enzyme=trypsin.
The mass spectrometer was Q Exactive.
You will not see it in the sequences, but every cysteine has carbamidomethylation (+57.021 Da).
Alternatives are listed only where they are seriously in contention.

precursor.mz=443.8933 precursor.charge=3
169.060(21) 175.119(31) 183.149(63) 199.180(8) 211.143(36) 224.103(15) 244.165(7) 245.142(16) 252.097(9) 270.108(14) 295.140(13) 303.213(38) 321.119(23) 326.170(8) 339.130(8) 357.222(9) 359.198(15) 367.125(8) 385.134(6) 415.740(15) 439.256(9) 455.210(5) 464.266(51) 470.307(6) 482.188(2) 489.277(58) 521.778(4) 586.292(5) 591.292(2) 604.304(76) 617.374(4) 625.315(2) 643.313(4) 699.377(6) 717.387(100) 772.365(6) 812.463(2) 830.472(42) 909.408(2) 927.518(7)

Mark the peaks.
717.387 [y6+] | 604.304 [y5+] | 183.149 [int PL-CO] | 489.277 [y4+] | 464.266 [y8++] | 830.472 [y7+] | 303.213 [y2+] | 211.143 [int PL] | 175.119 [y1+] | 169.060 [b2-H2O+] | 245.142 [y4++] | 415.740 [y7++] | 359.198 [y6++] | 270.108 [b3-H2O+] | 439.256 [int DPLL] | 326.170 [int DPL] | 927.518 [y8+] | 385.134 [b4-H2O+] | 699.377 [y6-H2O+] | 586.292 [y5-H2O+] | 521.778 [y9++] | 482.188 [b5-H2O+] | 625.315 [int PLLDGE] | 812.463 [y7-H2O+]

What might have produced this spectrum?
EGTDPLLDGEKR
Est. probability: 0.99
Probably co-isolated: RVTLFLEHEETTHR [z=4] - 357.222 [b3+] | 470.307 [b4+] | 617.374 [b5+] | 643.313 [y5+]